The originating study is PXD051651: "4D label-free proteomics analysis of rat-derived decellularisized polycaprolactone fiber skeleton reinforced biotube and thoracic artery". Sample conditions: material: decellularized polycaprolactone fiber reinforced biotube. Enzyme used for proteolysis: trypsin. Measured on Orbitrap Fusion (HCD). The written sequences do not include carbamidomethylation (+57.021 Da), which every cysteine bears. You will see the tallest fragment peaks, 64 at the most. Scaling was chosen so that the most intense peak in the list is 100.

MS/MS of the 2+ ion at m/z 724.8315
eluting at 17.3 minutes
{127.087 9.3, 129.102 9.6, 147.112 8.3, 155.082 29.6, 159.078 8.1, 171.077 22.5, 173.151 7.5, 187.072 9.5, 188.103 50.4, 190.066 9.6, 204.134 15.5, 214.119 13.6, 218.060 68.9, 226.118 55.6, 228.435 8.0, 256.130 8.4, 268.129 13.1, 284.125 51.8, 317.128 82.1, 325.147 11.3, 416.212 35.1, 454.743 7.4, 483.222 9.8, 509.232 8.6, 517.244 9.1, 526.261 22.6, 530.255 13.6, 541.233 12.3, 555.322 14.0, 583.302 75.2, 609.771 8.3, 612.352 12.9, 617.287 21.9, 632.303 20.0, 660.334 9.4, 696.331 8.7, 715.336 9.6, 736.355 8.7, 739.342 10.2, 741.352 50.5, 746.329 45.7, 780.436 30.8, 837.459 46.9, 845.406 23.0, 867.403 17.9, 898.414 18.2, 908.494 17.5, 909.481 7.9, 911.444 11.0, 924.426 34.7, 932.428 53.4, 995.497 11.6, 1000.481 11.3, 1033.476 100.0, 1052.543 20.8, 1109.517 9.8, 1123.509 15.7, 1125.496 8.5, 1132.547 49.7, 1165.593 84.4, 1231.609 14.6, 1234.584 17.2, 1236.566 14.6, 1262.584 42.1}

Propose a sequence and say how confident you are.
- GCVVTSVESNPDGK: 90%

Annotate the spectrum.
  1033.48 b10
  317.13 b3
  218.06 b2
  932.43 y9
  1132.55 y11
  746.33 y7
  416.21 y4
  845.41 y8
  617.29 y6
  204.13 y2
  1231.61 y12
  530.26 y5
  190.07 a2
  129.10 y1-H2O
  517.24 b5
  696.33 y13^2
  147.11 y1

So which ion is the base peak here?
The peak at m/z 1033.476 is b10: the first 10 residues (GCVVTSVESN), charge 1+.